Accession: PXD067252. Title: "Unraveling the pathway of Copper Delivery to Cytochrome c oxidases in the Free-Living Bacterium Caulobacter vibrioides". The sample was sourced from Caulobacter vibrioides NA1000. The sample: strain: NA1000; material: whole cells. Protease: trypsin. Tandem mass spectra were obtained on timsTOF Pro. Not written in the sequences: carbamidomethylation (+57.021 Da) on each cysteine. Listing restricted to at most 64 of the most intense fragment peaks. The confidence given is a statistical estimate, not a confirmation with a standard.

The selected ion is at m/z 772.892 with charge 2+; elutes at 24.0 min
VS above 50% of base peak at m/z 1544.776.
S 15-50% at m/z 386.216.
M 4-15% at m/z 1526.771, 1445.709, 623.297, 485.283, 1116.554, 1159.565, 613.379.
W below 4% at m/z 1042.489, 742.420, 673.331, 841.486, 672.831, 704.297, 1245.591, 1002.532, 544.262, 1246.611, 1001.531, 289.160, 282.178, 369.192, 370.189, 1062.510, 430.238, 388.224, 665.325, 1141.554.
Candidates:
* VTVEDCVEKVPNR	0.99
Theoretical neutral mass: 1543.7664 Da
Explained intensity: 93%
Backbone bonds with an ion: 11 of 12
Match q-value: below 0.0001
Protein: DNA-directed RNA polymerase subunit omega (rpoZ, B8H618)
Identified fragments:
289.16,y2
386.22,y3
485.28,y4
613.38,y5
742.42,y6
841.49,y7
1001.53,y8
1116.55,y9
1245.59,y10
623.30,y10++
672.83,y11++
1445.71,y12
544.26,b5
704.30,b6
1159.57,b10
369.19,y3-NH3
282.18,b3-H2O
1042.49,b9-H2O
1141.55,b10-H2O
1544.78,p
673.33,y11++ 13C
1002.53,y8 13C